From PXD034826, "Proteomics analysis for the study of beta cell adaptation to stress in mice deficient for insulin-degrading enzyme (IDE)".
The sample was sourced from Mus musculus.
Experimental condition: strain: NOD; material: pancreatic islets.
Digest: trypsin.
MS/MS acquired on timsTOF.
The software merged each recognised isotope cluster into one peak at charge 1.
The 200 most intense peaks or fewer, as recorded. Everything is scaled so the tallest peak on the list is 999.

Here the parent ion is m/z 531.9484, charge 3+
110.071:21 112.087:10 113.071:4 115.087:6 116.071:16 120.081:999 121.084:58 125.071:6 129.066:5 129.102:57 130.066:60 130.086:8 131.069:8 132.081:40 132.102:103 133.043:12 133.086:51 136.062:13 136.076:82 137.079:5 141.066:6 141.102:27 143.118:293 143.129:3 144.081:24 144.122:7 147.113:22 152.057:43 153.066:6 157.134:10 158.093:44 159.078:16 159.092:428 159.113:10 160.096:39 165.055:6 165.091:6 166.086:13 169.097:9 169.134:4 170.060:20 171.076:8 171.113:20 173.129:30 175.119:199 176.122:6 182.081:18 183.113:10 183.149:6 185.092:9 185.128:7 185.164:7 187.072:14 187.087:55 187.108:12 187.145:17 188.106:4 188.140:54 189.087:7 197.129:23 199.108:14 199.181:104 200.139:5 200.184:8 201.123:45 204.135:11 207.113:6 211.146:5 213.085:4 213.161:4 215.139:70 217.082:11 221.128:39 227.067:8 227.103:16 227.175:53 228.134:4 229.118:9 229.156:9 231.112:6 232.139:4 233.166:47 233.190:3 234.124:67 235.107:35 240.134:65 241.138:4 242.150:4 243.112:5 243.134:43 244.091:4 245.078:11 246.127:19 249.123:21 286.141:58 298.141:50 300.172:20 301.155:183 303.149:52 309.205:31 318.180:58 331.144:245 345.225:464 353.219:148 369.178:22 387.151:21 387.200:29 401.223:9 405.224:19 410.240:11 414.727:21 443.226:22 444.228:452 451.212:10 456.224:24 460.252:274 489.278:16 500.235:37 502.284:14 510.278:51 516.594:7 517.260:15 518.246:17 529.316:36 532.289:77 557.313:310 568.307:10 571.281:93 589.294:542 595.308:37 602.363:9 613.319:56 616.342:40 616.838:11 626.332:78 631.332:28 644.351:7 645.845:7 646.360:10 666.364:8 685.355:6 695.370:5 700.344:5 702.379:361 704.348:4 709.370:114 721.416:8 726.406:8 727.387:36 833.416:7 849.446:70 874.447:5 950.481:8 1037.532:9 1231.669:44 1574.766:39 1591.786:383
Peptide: (cam)-LC(cam)LISTFLEDGIR, highly likely
Modifications: carbamidomethylation on the N-terminus and carbamidomethylation on C2
Monoisotopic mass: 1592.8232 Da
Explained intensity: 60%
Cleavages seen: 10 of 12
Protein match: Surfeit locus protein 4 (Surf4, Q64310)
Protein positions: 31-43
Taxon: Mus musculus
Peak annotations:
120.081	F immonium
589.294	y5
345.225	y3
444.228	b3
702.379	y6
557.313	b4
143.118	a1
460.252	y4
331.144	b2
175.119	y1
199.181	int LI-CO
571.281	y5-H2O
626.332	b5-H2O
849.446	y7
215.139	int LE-CO
121.084	F immonium isotope
286.141	int DGI
227.175	int LI
303.149	a2
201.123	int IS
158.093	y1-NH3
243.134	int LE
221.128	int TF-CO
727.387	b6-H2O
529.316	a4
173.129	int IS-CO
443.226	y4-NH3
249.123	int TF
171.113	b1
133.043	C(cam) immonium
245.078	int ED
217.082	int ED-CO
183.113	int IS-H2O
112.087	R-NH3 immonium
1037.532	y9
171.076	int ST-H2O
200.184	int LI-CO isotope
227.067	int ED-H2O
189.087	int ST
144.122	a1 isotope
231.112	int TF-H2O
176.122	y1 isotope
685.355	y6-NH3
874.447	b7-H2O